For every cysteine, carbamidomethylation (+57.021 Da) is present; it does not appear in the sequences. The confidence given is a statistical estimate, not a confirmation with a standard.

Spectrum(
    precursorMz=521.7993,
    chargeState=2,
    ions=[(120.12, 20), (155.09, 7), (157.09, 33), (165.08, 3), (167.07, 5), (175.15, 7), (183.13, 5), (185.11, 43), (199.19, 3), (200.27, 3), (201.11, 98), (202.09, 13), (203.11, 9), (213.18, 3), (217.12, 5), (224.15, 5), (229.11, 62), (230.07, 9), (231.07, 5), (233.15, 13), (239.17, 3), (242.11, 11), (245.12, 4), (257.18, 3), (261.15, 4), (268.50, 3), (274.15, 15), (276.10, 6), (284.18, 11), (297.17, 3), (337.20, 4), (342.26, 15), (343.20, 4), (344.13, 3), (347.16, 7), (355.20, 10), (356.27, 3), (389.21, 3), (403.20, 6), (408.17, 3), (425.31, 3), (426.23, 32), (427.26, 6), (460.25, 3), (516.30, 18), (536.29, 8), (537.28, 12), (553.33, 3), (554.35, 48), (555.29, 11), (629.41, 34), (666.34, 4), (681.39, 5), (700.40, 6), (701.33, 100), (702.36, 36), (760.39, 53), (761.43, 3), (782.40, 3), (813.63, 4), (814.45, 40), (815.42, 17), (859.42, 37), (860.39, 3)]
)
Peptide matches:
1. DLLFQALGR(+10.01) (almost certain)
Mods: a heavy SILAC label on R9
Precursor error: -0.6 ppm
Intensity explained: 61%
Bonds covered: 7 of 8
Protein: Phenylalanine--tRNA ligase beta subunit (FARSB, Q9NSD9)
Protein's organism: Homo sapiens
Peak assignments: 185.11 y1, 242.11 y2, 355.20 y3, 426.23 y4, 554.35 y5, 701.33 y6, 814.45 y7, 229.11 b2, 342.26 b3, 167.07 y1-18, 224.15 y2-18, 337.20 y3-18, 536.29 y5-18, 537.28 y5-17, 201.11 a2, 120.12 immonium F, 356.27 y3+i, 427.26 y4+i, 555.29 y5+i, 702.36 y6+i, 815.42 y7+i

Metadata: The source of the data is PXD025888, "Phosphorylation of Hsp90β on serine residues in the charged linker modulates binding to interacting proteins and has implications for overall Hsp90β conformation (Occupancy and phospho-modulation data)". Sample organism: Homo sapiens. The instrument in this experiment was Orbitrap Fusion. Fragment masses are of low resolution, good to about 0.5 m/z.